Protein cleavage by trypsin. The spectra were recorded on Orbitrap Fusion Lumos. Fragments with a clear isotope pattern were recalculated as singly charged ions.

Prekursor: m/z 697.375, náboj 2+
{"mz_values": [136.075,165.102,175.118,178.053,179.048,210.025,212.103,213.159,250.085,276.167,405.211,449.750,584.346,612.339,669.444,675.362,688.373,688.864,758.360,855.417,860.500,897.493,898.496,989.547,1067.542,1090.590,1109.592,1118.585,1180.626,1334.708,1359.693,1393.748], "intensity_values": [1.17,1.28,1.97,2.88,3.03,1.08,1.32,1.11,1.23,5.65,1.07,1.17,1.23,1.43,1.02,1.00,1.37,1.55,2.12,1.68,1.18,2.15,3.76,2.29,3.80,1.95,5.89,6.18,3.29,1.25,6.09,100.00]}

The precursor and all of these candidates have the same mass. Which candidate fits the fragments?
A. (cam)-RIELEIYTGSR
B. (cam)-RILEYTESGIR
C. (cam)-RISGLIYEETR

C
b and y ion matches: 3 for A, 3 for B and 9 for C.

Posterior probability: 85%
Ions assigned: 175.118 [y1 +R], 276.167 [y2 +T], 405.211 [y3 +E], 1067.542 [y9], 1180.626 [y10 +I], 584.346 [b5], 860.500 [b7 +IY], 989.547 [b8 +E], 1118.585 [b9 +E], 1090.590 [a9], 688.373 [precursor-H2O 2+], 688.864 [precursor-NH3 2+], 1393.748 [precursor], 136.075 [imm. Y]